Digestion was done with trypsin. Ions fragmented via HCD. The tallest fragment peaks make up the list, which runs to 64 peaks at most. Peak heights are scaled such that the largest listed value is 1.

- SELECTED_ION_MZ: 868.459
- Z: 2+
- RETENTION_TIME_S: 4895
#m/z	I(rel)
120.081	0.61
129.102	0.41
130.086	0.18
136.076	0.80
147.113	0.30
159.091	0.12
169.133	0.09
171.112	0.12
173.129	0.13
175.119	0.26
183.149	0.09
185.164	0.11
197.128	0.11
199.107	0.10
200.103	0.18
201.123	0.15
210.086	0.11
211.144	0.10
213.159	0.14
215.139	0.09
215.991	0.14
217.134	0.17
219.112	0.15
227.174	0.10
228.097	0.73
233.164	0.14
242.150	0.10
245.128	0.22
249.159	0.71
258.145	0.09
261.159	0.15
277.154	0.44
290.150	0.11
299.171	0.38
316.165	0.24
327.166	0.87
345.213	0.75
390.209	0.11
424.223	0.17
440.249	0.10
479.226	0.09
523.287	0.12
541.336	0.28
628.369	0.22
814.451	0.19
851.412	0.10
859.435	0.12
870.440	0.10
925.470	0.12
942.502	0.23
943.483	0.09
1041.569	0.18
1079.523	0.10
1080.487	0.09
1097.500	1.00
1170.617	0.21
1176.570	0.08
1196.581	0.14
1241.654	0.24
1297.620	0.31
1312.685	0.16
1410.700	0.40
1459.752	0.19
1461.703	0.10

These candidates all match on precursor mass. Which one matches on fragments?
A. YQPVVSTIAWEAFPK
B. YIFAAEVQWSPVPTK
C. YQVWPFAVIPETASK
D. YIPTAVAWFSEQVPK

Option: B; peptide: YIFAAEVQWSPVPTK.

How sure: 99%
Assigned peaks: 120.081 -> imm F | 129.102 -> y1-H2O | 130.086 -> y1-NH3 | 136.076 -> imm Y | 147.113 -> y1 | 159.091 -> imm W | 169.133 -> int. PV-CO | 171.112 -> int. PT-CO | 197.128 -> int. PV | 199.107 -> int. PT | 219.112 -> int. FA | 233.164 -> int. IF-CO | 249.159 -> a2 | 261.159 -> int. IF | 277.154 -> b2 | 290.150 -> int. FAA | 345.213 -> y3 | 424.223 -> b3 | 541.336 -> y5 | 628.369 -> y6 | 814.451 -> y7 | 925.470 -> y8-NH3 | 942.502 -> y8 | 1041.569 -> y9 | 1170.617 -> y10 | 1241.654 -> y11 | 1312.685 -> y12 | 1459.752 -> y13